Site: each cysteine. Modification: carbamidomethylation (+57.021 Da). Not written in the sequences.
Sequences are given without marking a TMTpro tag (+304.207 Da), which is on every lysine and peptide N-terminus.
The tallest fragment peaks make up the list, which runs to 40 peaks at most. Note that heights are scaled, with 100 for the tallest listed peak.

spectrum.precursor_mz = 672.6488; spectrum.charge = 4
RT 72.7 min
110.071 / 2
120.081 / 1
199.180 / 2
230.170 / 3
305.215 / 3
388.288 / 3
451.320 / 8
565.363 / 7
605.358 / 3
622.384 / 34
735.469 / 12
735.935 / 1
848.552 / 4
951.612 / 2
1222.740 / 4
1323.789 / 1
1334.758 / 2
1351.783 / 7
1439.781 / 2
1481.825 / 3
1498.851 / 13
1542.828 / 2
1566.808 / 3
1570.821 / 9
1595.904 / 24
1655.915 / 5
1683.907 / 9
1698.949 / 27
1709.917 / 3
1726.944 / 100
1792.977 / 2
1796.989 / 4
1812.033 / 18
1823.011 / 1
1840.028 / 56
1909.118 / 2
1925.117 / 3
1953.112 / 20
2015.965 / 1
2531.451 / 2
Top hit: VKDRDEFPMILIGNK
ID confidence: 99%
Calculated mass: 2686.5662 Da; Bonds covered: 11 of 14; Protein: RCG40097 (Rras2, F7ESH4); Protein positions: 114-128; Protein's organism: Rattus norvegicus; Precursor neutral mass: 2686.566 Da; Order not shown by the fragments: V1-D3, R4-D5
Fragment annotation: 120.081: Imm-F; 305.215: cleaved tag; 451.320: y1; 565.363: y2; 605.358: y3-NH3; 622.384: y3; 735.469: y4; 848.552: y5; 951.612: b3; 1222.740: b5; 1323.789: a6; 1334.758: b6-NH3; 1351.783: b6; 1481.825: b7-NH3; 1498.851: b7; 1595.904: b8; 1698.949: a9; 1709.917: b9-NH3; 1726.944: b9; 1812.033: a10; 1823.011: b10-NH3; 1840.028: b10; 1925.117: a11; 1953.112: b11

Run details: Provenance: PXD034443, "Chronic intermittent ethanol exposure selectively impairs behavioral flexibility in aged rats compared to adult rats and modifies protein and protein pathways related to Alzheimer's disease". The sample originates from Rattus norvegicus. Sample conditions: material: hippocampus; time: young adult (8 weeks old at start); tmt mix: ethanol gavage and water gavage rats; fraction: 14. Proteolytic enzyme: trypsin. Recorded on Q Exactive HF.